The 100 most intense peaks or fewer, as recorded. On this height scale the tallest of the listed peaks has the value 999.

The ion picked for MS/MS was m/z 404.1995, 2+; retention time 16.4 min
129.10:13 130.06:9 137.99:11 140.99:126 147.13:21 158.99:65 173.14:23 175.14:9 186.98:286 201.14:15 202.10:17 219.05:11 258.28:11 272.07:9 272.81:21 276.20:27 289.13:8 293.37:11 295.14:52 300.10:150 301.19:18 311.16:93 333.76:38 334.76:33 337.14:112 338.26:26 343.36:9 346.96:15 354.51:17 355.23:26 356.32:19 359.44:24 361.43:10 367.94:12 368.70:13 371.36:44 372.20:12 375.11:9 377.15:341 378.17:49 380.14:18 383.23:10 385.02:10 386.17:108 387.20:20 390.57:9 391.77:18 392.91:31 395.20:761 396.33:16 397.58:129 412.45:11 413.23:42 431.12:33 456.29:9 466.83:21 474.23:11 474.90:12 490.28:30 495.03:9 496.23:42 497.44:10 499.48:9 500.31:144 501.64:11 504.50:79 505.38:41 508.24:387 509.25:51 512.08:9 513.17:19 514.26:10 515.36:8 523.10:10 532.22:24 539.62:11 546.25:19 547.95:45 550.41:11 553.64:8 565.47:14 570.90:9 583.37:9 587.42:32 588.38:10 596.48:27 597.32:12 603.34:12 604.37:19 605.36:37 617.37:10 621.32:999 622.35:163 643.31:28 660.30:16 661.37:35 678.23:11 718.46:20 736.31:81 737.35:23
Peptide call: ADLMTEK 0.99
Modifications: none
Formula: C33H58N8O13S
Calculated mass: 806.3844 Da
Intensity explained: 65%
Taxon: Bacillus subtilis
Peptide ends: one end was not made by the enzyme
Residues the ladder does not order: none
What each peak is: {"147.13": "y1", "158.99": "a2", "186.98": "b2", "276.20": "y2", "300.10": "b3", "311.16": "y5++", "377.15": "y3", "378.17": "y3 isotope", "395.20": "precursor-H2O++", "413.23": "b4-H2O", "431.12": "b4", "490.28": "y4-H2O", "508.24": "y4", "509.25": "y4 isotope", "532.22": "b5", "621.32": "y5", "622.35": "y5 isotope", "643.31": "b6-H2O", "661.37": "b6", "736.31": "y6", "737.35": "y6 isotope"}

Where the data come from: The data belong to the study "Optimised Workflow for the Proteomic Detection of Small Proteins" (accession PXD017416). The sample analysed here came from Bacillus subtilis subsp. subtilis str. 168. Recorded for this sample: strain: 168 trp+; material: cells (intracellular proteins); extract: Arg-C digest; method: LTQ Orbitrap Elite, CID. Fragmentation mode: CID. Low-resolution MS/MS; allow 0.5 m/z on fragment masses.